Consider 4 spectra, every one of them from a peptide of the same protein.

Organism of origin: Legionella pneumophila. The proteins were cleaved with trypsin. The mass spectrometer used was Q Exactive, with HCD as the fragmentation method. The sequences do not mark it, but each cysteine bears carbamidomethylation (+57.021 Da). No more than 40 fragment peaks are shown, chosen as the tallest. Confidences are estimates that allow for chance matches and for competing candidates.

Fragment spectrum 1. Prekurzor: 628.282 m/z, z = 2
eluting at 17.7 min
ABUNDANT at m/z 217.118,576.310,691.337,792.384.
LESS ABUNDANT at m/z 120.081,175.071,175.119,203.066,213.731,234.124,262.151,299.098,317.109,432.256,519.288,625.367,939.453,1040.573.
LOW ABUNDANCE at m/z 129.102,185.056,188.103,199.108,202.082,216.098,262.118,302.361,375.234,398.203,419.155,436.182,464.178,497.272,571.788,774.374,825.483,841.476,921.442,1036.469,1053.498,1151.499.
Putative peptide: DSNFTDGSGLSR, 0.99
What each peak is: 120.081: immonium F; 175.071: a(2)+; 175.119: y(1)+; 185.056: b(2)-H2O+; 202.082: internal SN; 203.066: b(2)+; 234.124: internal NF-CO; 262.118: internal NF; 262.151: y(2)+; 299.098: b(3)-H2O+; 317.109: b(3)+; 375.234: y(3)+; 432.256: y(4)+; 436.182: a(4)+; 464.178: b(4)+; 519.288: y(5)+; 576.310: y(6)+; 691.337: y(7)+; 774.374: y(8)-H2O+; 792.384: y(8)+; 921.442: y(9)-H2O+; 939.453: y(9)+; 1036.469: y(10)-NH3+; 1053.498: y(10)+

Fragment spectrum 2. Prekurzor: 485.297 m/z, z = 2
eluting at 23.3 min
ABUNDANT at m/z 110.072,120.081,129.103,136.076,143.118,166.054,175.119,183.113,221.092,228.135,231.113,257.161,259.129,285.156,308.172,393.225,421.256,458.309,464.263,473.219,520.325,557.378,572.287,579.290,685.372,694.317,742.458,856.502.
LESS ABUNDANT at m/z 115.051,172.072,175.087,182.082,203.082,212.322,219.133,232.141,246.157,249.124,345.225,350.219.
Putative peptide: LNGQVLLGR, 0.99
What each peak is: 175.119: y(1)+; 228.135: b(2)+; 232.141: y(2)+; 257.161: a(3)+; 285.156: b(3)+; 345.225: y(3)+; 458.309: y(4)+; 557.378: y(5)+; 742.458: y(7)+; 856.502: y(8)+

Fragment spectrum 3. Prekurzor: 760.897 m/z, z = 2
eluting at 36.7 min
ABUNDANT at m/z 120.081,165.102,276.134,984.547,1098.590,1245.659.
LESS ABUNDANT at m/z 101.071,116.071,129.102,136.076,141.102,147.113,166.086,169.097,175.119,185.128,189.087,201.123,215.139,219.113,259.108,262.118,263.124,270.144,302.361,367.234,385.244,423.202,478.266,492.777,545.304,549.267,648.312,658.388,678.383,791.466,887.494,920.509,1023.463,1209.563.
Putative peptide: FQFNPTQIELQR, 0.99
What each peak is: 101.071: immonium Q; 120.081: immonium F; 175.119: y(1)+; 259.108: b(2)-NH3+; 262.118: internal FN; 276.134: b(2)+; 423.202: b(3)+; 492.777: y(8)++; 545.304: y(4)+; 658.388: y(5)+; 887.494: y(7)+; 984.547: y(8)+; 1098.590: y(9)+; 1245.659: y(10)+

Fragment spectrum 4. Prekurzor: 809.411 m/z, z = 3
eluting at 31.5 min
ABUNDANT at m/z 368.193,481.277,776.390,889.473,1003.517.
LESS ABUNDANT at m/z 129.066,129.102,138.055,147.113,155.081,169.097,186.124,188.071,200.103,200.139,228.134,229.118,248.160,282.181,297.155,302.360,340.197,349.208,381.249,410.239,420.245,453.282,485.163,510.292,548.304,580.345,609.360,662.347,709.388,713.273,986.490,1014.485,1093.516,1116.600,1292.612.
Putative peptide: AGAPAIVEVDDGGGTINLNNQATTK, 0.99
What each peak is: 129.066: b(2)+; 129.102: y(1)-H2O+; 147.113: y(1)+; 169.097: internal AP; 200.103: b(3)+; 200.139: internal IN-CO; 228.134: internal IN; 229.118: internal VE; 248.160: y(2)+; 282.181: internal PAI; 297.155: b(4)+; 340.197: a(5)+; 349.208: y(3)+; 368.193: b(5)+; 381.249: internal PAIV; 420.245: y(4)+; 453.282: a(6)+; 481.277: b(6)+; 510.292: internal PAIVE; 548.304: y(5)+; 580.345: b(7)+; 609.360: internal PAIVEV; 662.347: y(6)+; 709.388: b(8)+; 776.390: y(7)+; 889.473: y(8)+; 986.490: y(9)-NH3+; 1003.517: y(9)+; 1116.600: y(10)+; 1292.612: b(15)-H2O+

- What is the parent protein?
  D-alanyl-D-alanine carboxypeptidase (dacB, A0A128MI71).

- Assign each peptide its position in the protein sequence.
  AGAPAIVEVDDGGGTINLNNQATTK (189-213), LNGQVLLGR (272-280), DSNFTDGSGLSR (351-362), FQFNPTQIELQR (489-500).

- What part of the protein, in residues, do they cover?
  They cover 10% of the protein, 58 of its 597 residues.